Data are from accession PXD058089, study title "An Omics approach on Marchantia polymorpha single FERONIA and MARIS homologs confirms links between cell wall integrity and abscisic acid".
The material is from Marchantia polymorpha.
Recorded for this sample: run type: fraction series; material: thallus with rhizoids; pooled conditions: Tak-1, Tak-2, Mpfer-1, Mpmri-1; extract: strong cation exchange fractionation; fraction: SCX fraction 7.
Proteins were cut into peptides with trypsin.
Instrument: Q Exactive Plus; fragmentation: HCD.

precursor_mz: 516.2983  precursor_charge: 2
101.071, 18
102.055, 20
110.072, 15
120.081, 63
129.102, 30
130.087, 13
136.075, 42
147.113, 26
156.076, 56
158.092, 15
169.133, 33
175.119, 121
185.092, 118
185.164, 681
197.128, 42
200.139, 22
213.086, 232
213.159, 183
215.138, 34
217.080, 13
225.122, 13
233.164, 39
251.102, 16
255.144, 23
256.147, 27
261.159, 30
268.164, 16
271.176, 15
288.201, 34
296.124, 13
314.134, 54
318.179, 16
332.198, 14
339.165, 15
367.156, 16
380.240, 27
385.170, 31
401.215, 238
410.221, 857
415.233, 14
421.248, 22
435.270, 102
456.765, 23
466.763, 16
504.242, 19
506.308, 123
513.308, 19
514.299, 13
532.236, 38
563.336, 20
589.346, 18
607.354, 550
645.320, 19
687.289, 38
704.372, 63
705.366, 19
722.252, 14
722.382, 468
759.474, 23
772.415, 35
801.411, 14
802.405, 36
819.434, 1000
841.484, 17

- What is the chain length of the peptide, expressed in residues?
  It has 9 residues.

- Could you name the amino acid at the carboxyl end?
  R, that is, arginine.

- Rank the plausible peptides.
  VLPDTAFIR
Confidence: almost certain, 99%

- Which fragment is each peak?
  120.081 = imm F; 158.092 = y1-NH3; 175.119 = y1; 185.092 = internal-PD-CO; 185.164 = a2; 213.086 = internal-PD; 213.159 = b2; 217.080 = internal-DT; 233.164 = internal-FI-CO; 261.159 = internal-FI; 271.176 = y2-NH3; 288.201 = y2; 296.124 = internal-PDT-H2O; 314.134 = internal-PDT; 332.198 = internal-AFI; 385.170 = internal-PDTA; 401.215 = y7-H2O++; 410.221 = y7++; 435.270 = y3; 466.763 = y8++; 506.308 = y4; 532.236 = internal-PDTAF; 589.346 = y5-H2O; 607.354 = y5; 645.320 = internal-PDTAFI; 704.372 = y6-H2O; 722.382 = y6; 802.405 = y7-NH3; 819.434 = y7

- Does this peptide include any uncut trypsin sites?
  There are none.